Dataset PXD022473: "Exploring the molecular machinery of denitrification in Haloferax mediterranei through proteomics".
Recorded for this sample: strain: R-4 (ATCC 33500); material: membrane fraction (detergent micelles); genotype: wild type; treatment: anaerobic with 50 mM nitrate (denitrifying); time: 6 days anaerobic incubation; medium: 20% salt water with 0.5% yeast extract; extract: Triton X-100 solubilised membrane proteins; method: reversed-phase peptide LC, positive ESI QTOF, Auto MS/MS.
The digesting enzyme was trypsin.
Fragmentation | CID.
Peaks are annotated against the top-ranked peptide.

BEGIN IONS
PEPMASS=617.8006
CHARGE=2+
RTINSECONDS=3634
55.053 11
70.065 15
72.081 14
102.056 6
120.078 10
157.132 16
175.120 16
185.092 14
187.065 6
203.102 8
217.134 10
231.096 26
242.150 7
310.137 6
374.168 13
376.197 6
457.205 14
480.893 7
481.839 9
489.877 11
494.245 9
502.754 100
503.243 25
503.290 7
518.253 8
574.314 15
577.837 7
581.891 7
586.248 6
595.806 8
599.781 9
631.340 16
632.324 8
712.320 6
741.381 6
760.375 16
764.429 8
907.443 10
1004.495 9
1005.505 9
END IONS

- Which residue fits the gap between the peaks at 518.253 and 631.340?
  The observed gap, 113.087, agrees with the residue mass of leucine or isoleucine (L/I), 113.084.

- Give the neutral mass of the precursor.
  It comes to 1233.587 Da, via (m/z − 1.00728) × 2.

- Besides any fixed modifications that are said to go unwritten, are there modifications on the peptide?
  Modifications to report: none.

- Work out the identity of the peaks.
  175.120 [y(1)], 518.253 [y(4)], 631.340 [y(5)], 760.375 [y(6)], 907.443 [y(7)], 1004.495 [y(8)], 502.754 [y(8)(2+)], 231.096 [b(2)], 494.245 [y(8)-NH3(2+)], 310.137 [b(3)-H2O], 457.205 [b(4)-H2O], 586.248 [b(5)-H2O], 102.056 [a(1)], 203.102 [a(2)], 374.168 [internal-PFE], 70.065 [immonium P], 72.081 [immonium V], 120.078 [immonium F], 1005.505 [y(8) M+1]

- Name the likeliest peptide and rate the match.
  ETPFEIEVDR (prob. 99%)

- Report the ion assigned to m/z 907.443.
  The peak at m/z 907.443 is y(7): the last 7 residues (FEIEVDR), charge 1+.

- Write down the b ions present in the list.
  b2.

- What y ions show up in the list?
  y1, y4, y5, y6, y7 and y8.

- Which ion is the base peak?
  Ion: y(8)(2+). m/z: 502.754. Corresponds to the last 8 residues (PFEIEVDR), charge 2+.